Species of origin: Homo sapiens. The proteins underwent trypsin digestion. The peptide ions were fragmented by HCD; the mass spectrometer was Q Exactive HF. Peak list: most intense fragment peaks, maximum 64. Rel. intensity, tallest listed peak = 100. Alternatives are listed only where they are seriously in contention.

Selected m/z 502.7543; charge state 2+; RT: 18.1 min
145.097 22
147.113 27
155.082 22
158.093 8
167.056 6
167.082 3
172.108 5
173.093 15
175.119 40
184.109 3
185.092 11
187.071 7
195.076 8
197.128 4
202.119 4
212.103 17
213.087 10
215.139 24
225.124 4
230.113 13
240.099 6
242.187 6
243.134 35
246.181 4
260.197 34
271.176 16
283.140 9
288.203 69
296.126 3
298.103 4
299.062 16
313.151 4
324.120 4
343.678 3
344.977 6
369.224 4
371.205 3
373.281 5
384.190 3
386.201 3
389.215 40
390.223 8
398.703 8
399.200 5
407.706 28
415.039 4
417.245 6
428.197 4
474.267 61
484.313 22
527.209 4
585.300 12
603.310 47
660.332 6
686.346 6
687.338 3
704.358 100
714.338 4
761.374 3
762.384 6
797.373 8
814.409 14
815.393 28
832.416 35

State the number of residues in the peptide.
9 residues long.

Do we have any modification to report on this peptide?
No reportable modification.

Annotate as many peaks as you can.
175.119 [y1 +R], 288.203 [y2 +L], 417.245 [y3 +E], 474.267 [y4 +G], 603.310 [y5 +E], 704.358 [y6 +T], 832.416 [y7 +Q], 173.093 [b2 +AT], 158.093 [y1-NH3], 271.176 [y2-NH3], 585.300 [y5-H2O], 686.346 [y6-H2O], 343.678 [y6-H2O^2+], 814.409 [y7-H2O], 815.393 [y7-NH3], 407.706 [y7-H2O^2+], 155.082 [b2-H2O], 283.140 [b3-H2O], 384.190 [b4-H2O], 145.097 [a2], 187.071 [int EG], 202.119 [int TQ-CO], 212.103 [int TQ-H2O], 215.139 [int EL-CO], 225.124 [int EL-H2O], 230.113 [int TQ], 243.134 [int EL]

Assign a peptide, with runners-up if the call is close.
ATQTEGELR (confidence 0.99)

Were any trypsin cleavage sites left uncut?
Count: 0.

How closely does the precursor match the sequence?
Computed m/z 502.7540, giving +0.6 ppm error.

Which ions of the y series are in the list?
y1, y2, y3, y4, y5, y6 and y7.

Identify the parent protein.
BolA-like protein 3 (BOLA3, Q53S33), residues 27 to 35.